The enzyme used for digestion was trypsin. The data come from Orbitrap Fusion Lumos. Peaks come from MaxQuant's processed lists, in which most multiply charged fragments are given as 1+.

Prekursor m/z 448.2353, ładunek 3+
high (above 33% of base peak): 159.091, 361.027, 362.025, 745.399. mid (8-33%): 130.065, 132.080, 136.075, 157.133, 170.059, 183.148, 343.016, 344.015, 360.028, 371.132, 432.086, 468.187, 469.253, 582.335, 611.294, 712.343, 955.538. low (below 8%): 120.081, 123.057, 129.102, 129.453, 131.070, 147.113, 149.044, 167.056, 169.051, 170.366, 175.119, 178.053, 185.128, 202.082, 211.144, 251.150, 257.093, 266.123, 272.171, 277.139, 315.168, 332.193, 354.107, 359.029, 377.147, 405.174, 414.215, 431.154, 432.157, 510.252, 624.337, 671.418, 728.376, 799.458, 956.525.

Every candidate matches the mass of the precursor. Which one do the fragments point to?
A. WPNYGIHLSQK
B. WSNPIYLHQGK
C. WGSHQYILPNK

The answer is B, WSNPIYLHQGK. b and y ions that find a matching peak: 1 for A, 6 for B and 1 for C.

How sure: near certain
Interpreted peaks: 147.113 y1, 332.193 y3, 469.253 y4, 582.335 y5, 745.399 y6, 955.538 y8, 129.102 y1-H2O, 315.168 y3-NH3, 728.376 y6-NH3, 371.132 b3-NH3, 468.187 b4-NH3, 414.215 int YLH, 136.075 imm(Y), 159.091 imm(W)